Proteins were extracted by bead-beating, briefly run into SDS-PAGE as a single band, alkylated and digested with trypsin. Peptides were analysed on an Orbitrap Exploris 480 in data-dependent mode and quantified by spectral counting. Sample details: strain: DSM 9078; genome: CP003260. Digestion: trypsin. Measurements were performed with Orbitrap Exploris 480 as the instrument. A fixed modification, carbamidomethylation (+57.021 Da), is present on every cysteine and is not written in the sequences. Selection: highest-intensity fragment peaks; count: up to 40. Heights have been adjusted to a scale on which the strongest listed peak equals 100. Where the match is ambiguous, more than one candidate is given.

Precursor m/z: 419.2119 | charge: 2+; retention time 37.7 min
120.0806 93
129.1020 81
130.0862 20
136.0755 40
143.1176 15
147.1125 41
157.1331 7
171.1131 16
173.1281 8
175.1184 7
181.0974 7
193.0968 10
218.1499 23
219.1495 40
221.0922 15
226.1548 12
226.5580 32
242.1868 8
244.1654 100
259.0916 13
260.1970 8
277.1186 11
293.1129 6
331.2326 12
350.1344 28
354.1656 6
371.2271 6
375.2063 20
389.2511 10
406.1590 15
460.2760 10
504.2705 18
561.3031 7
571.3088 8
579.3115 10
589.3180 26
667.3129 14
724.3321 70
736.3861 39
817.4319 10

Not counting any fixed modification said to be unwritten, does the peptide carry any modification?
No, there is none to report.

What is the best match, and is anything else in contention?
1) LGYEMPK (very strong)

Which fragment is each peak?
y1-H2O+ (129.1020), y1-NH3+ (130.0862), immonium Y (136.0755), a2+ (143.1176), y1+ (147.1125), b2+ (171.1131), y2-H2O+ (226.1548), y2+ (244.1654), internal GYE (350.1344), y3+ (375.2063), y5+ (667.3129), y6+ (724.3321)

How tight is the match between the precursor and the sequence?
Theoretical m/z 419.2124; mass error -1.2 ppm.